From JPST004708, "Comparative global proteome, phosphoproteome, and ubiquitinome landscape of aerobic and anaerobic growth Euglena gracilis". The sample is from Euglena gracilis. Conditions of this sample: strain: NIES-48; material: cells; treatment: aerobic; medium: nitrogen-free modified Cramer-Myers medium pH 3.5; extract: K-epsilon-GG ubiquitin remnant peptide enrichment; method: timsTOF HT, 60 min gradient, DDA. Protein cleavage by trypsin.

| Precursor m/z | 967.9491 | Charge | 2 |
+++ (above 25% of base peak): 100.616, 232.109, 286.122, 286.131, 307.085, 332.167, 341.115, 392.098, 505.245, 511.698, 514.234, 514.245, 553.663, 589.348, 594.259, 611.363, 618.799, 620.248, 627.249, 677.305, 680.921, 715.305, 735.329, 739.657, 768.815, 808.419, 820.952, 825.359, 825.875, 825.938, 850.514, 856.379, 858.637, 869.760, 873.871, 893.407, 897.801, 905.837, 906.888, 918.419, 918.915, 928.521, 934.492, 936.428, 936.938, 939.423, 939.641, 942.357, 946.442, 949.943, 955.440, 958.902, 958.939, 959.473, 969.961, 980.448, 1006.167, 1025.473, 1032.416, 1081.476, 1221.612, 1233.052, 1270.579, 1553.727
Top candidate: VWLDPNETSDIAM[+15.9949]ANSR, 99%
Elemental formula: C81H127N23O30S
Monoisotopic mass: 1933.8840 Da
Precursor error: -0.2 ppm
Share of listed intensity explained: 14%
Protein: 60S large subunit ribosomal protein eL19 (A0A7L5NU81)
Protein positions: 23-39
Observed mass: 1933.884 Da
Stretches of unproven order: D4-E7, D10-I11, M13-R17
Fragment matches: 768.815 (y14²⁺) | 955.440 (b8) | 825.359 (y15²⁺) | 918.419 (y16²⁺) | 980.448 (y9) | 958.939 (parent-H2O²⁺) | 893.407 (y8) | 594.259 (y5) | 1081.476 (y10) | 1270.579 (b11)